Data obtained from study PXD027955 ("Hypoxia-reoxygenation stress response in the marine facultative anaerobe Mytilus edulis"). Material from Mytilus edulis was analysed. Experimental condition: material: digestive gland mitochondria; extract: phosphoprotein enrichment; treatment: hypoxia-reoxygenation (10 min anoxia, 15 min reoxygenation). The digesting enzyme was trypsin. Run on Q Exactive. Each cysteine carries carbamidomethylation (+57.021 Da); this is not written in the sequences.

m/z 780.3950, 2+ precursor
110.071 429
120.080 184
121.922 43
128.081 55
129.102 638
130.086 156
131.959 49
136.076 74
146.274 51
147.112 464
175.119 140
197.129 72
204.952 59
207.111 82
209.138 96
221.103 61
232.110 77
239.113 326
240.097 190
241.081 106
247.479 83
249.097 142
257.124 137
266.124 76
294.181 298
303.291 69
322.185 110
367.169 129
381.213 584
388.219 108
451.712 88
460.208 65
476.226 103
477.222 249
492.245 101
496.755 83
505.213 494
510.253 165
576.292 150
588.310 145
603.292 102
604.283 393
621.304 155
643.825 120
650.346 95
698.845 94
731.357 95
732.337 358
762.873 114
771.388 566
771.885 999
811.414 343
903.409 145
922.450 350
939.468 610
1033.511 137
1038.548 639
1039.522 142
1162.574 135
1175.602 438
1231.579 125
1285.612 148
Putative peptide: QQQHVQSTLESFK
Conf.: confident, 99%
Mods: none | Calculated mass: 1558.7740 Da | Error: +0.9 ppm | Explained intensity: 75% | Source protein: SH3 domain-binding glutamic acid-rich protein (MEDL_37818, A0A8S3SSU4) | Residues: 19-31 | Organism: Mytilus edulis
Fragment annotation:
147.112 y1
294.181 y2
381.213 y3
510.253 y4
811.414 y7
939.468 y8
1038.548 y9
1175.602 y10
588.310 y10(2+)
257.124 b2
621.304 b5
129.102 y1-18
130.086 y1-17
492.245 y4-18
922.450 y8-17
643.825 y11-17(2+)
239.113 b2-18
240.097 b2-17
367.169 b3-18
505.213 b4-17
603.292 b5-18
604.283 b5-17
731.357 b6-18
732.337 b6-17
1033.511 b9-17
771.388 precursor-18(2+)
771.885 precursor-17(2+)
266.124 int. QH
110.071 Imm-H
120.080 Imm-F